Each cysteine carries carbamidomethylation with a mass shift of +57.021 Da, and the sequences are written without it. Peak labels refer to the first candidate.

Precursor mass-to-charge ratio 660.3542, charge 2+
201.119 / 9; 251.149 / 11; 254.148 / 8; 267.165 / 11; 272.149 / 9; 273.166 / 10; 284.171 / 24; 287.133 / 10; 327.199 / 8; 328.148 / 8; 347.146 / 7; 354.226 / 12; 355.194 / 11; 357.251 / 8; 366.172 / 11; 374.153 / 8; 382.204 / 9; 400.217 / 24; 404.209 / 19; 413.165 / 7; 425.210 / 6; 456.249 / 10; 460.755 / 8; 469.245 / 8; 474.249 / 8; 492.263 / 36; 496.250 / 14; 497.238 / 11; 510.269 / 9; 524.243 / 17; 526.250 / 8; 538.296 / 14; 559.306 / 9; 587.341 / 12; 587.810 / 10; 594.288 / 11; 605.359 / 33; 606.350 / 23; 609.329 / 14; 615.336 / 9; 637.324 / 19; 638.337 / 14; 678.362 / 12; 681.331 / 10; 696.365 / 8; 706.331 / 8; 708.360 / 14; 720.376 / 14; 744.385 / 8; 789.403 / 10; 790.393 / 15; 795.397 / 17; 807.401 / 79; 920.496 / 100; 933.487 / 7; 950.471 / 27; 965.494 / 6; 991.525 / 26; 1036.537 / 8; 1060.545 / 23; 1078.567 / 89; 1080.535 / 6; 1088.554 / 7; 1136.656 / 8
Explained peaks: 251.149 (int(LH)), 284.171 (y2), 382.204 (b5-H2O), 400.217 (b5), 404.209 (y7(2+)), 460.755 (y8(2+)), 474.249 (b10-H2O(2+)), 492.263 (y4), 587.810 (y11-NH3(2+)), 605.359 (y5), 720.376 (y6), 789.403 (y7-H2O), 790.393 (y7-NH3), 807.401 (y7), 920.496 (y8), 965.494 (b10), 991.525 (y9), 1036.537 (b11), 1060.545 (y10-H2O), 1078.567 (y10)
Match: GALSALSDLHAHK
Assignment confidence: confident, 99%
Calculated mass: 1318.6993 Da
Backbone bonds with an ion: 9 of 12
Neutral mass: 1318.694 Da
Specificity: one end was not made by the enzyme

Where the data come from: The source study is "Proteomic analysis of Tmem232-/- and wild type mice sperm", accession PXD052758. Sample species: Mus musculus. Sample details: material: sperm from caudal epididymis; time: 8 weeks old; multiplexed genotypes: Tmem232 knockout and wild type. Proteolysis was carried out with trypsin. Mass spectrometer used: timsTOF Pro. Peaks come from MaxQuant's processed lists, in which most multiply charged fragments are given as 1+.